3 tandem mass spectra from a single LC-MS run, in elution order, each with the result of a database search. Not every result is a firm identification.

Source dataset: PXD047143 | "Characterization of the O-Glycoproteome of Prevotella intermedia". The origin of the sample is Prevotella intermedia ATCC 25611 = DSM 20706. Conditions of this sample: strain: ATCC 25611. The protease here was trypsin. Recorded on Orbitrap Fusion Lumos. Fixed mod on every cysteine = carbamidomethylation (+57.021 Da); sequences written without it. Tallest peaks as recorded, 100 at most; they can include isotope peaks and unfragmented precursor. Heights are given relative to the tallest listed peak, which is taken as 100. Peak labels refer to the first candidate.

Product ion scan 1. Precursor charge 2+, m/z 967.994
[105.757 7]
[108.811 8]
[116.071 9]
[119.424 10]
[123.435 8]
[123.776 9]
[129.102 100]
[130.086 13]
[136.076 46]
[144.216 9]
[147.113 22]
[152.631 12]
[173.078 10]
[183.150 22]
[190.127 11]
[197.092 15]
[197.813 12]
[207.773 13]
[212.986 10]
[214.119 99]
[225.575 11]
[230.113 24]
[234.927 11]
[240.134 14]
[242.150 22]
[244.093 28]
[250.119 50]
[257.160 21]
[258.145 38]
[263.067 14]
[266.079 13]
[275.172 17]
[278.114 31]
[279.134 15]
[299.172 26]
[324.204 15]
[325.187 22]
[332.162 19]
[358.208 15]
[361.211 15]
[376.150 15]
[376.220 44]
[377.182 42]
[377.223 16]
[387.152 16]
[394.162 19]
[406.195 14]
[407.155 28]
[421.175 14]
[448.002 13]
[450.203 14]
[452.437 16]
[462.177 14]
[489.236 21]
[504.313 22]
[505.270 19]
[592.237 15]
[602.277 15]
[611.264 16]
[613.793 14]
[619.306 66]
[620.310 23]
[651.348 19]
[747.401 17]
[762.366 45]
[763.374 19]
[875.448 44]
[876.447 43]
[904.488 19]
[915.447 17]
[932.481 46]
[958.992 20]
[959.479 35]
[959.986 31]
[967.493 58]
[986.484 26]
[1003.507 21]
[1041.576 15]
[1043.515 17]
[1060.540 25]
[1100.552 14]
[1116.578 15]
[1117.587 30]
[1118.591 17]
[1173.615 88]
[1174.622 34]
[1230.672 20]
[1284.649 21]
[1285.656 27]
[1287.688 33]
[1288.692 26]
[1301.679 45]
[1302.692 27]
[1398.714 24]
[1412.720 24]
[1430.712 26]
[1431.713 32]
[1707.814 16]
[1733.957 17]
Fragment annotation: 147.113 (y1 +K), 275.172 (y2 +Q), 376.220 (y3 +T), 619.306 (y5 +NE), 875.448 (y7 +LE[Methyl]), 1003.507 (y8 +Q), 1116.578 (y9 +I), 1301.679 (y11 +QG), 651.348 (y11++), 1707.814 (y14 +NYE), 505.270 (b4), 762.366 (b6 +EQ), 932.481 (b8 +GI), 1060.540 (b9 +Q), 1173.615 (b10 +L), 1430.712 (b12 +E[Methyl]N), 129.102 (y1-H2O), 130.086 (y1-NH3), 257.160 (y2-H2O), 258.145 (y2-NH3), 358.208 (y3-H2O), 602.277 (y5-NH3), 986.484 (y8-NH3), 1284.649 (y11-NH3), 324.204 (b3-H2O), 325.187 (b3-NH3), 915.447 (b8-NH3), 1043.515 (b9-NH3), 1412.720 (b12-H2O), 904.488 (a8), 958.992 (parent-H2O++), 959.479 (parent-NH3++), 214.119 (internal VN), 230.113 (internal TQ), 242.150 (internal IQ), 244.093 (internal NE), 250.119 (internal NY-CO), 278.114 (internal NY), 299.172 (internal QGI), 377.182 (internal VNY), 387.152 (internal E[Methyl]NE), 407.155 (internal NYE), 136.076 (imm Y), 377.223 (y3 isotope), 620.310 (y5 isotope), 763.374 (b6 isotope), 876.447 (y7 isotope), 959.986 (parent-NH3++ isotope), 1174.622 (b10 isotope), 1285.656 (y11-NH3 isotope), 1302.692 (y11 isotope), 1431.713 (b12 isotope)
Best match: KVNYEQGIQLE[Methyl]NETQK
Certainty: good
Competing matches: none

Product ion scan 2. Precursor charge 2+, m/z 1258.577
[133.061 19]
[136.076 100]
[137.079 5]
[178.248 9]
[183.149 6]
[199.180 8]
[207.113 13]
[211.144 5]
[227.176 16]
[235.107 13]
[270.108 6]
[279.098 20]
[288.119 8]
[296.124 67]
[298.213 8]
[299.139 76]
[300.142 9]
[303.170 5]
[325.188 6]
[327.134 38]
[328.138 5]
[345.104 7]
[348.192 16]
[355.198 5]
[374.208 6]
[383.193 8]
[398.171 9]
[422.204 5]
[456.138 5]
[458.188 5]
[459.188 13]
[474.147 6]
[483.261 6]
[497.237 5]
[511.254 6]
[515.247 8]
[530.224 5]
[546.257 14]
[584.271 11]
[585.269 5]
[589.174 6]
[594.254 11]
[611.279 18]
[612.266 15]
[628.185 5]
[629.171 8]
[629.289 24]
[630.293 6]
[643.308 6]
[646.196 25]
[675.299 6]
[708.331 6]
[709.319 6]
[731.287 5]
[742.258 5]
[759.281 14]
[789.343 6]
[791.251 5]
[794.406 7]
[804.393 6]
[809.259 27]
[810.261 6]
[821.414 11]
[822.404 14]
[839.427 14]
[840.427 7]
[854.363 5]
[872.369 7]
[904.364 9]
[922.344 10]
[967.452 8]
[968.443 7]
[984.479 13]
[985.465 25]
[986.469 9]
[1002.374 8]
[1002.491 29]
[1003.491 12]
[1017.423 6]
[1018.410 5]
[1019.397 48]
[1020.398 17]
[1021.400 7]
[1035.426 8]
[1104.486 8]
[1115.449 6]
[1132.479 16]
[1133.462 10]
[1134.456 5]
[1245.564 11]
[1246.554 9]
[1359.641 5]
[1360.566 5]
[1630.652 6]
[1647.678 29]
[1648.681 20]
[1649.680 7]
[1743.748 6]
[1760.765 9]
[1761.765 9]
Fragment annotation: 133.061 (y1 +N), 296.124 (y2 +Y), 459.188 (y3 +Y), 530.224 (y4 +A), 643.308 (y5 +L), 288.119 (b3 +EAS), 515.247 (b5 +IN), 629.289 (b6 +N), 839.427 (b8 +PL), 1002.491 (b9 +Y), 1647.678 (b15), 1760.765 (b16 +I), 279.098 (y2-NH3), 270.108 (b3-H2O), 383.193 (b4-H2O), 497.237 (b5-H2O), 611.279 (b6-H2O), 612.266 (b6-NH3), 708.331 (b7-H2O), 709.319 (b7-NH3), 821.414 (b8-H2O), 822.404 (b8-NH3), 984.479 (b9-H2O), 985.465 (b9-NH3), 1630.652 (b15-NH3), 1743.748 (b16-NH3), 183.149 (internal PL-CO), 199.180 (internal II-CO), 207.113 (internal AY-CO), 211.144 (internal PL), 227.176 (internal II), 235.107 (internal AY), 298.213 (internal ILA), 299.139 (internal YY-CO), 325.188 (internal NPL), 327.134 (internal YY), 345.104 (internal NDD), 348.192 (internal LAY), 374.208 (internal PLY), 398.171 (internal AYY), 458.188 (internal NDDI), 474.147 (internal DEND), 511.254 (internal LAYY), 546.257 (internal PLYGD), 675.299 (internal PLYGDE), 136.076 (imm Y), 137.079 (imm Y isotope), 300.142 (internal YY-CO isotope), 328.138 (internal YY isotope), 630.293 (b6 isotope), 840.427 (b8 isotope), 986.469 (b9-NH3 isotope), 1003.491 (b9 isotope), 1648.681 (b15 isotope), 1649.680 (b15 2nd isotope), 1761.765 (b16 isotope)
Best match: EASINNPLYGDENDDIILAYYN
Certainty: firm
Competing matches: none

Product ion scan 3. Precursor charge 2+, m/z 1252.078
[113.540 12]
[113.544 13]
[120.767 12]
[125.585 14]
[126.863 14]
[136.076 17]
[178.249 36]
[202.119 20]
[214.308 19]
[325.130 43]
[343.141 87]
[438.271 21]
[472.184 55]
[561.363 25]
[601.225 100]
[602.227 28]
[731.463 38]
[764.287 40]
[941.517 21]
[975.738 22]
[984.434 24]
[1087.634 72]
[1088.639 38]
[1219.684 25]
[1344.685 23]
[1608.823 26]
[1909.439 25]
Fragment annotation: 561.363 (y5), 731.463 (y7 +AV), 1087.634 (y11), 1608.823 (y15), 343.141 (b2 +[Acetyl]-NW), 472.184 (b3 +E), 601.225 (b4 +E), 764.287 (b5 +Y), 325.130 (b2-H2O), 136.076 (imm Y), 602.227 (b4 isotope), 1088.639 (y11 isotope)
Best match: [Acetyl]-NWEEYMFENMPTSAAVTLLSK
Certainty: tentative
Competing matches: none